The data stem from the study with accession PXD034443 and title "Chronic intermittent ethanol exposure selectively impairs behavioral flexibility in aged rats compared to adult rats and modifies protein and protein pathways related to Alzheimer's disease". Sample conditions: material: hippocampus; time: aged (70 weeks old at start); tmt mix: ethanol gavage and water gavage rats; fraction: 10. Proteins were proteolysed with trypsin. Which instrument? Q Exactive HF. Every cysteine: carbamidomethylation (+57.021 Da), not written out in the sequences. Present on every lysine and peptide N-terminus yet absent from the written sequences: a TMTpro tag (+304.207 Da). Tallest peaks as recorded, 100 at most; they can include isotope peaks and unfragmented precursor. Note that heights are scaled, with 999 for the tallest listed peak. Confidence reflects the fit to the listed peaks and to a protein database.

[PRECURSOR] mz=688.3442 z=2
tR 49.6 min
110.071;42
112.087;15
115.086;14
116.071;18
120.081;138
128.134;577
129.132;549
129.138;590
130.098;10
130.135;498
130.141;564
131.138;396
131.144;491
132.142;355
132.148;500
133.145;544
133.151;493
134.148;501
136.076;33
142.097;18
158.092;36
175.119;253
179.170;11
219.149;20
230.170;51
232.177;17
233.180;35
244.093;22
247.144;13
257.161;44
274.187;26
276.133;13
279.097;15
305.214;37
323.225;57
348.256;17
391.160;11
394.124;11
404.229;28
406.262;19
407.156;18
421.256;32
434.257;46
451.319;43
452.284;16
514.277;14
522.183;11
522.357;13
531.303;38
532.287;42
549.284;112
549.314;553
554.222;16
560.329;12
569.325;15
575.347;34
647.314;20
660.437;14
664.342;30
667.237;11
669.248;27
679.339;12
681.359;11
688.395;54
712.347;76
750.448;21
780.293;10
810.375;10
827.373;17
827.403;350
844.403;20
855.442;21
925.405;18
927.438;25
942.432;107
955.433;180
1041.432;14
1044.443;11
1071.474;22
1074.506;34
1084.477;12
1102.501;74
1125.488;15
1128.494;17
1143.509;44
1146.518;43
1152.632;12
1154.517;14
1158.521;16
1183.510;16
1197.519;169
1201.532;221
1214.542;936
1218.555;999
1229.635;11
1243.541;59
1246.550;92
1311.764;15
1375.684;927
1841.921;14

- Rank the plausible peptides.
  {"EDYDQFVR": 0.99}

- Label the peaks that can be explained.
  Imm-R-NH3 (112.087), Imm-F (120.081), reporter ion (128.134), reporter ion (129.132), reporter ion (129.138), reporter ion (130.135), reporter ion (130.141), reporter ion (131.138), reporter ion (131.144), reporter ion (132.142), reporter ion (132.148), reporter ion (133.145), reporter ion (133.151), reporter ion (134.148), Imm-Y (136.076), y1-NH3 (158.092), y1 (175.119), y2-NH3 (257.161), y2 (274.187), tag ion (305.214), internal DQF (391.160), internal DYD (394.124), y3-NH3 (404.229), a1 (406.262), internal YDQ (407.156), y3 (421.256), b1 (434.257), internal DYDQ (522.183), y4-H2O (531.303), y4-NH3 (532.287), b2 (549.284), y4 (549.314), internal YDQF (554.222), y5-NH3 (647.314), y5 (664.342), precursor-H2O^2 (679.339), b3 (712.347), y6-NH3 (810.375), b4 (827.373), y6 (827.403), y7-NH3 (925.405), a5 (927.438), y7 (942.432), b5 (955.433), a6 (1074.506), b6 (1102.501), precursor (1375.684)

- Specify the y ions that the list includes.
  y1, y2, y3, y4, y5, y6 and y7.

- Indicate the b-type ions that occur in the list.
  b1, b2, b3, b4, b5 and b6.

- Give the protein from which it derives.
  Prickle planar cell polarity protein 2 (Prickle2, A0ABK0LLG8), residues 724 to 731.

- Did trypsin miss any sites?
  Zero missed sites.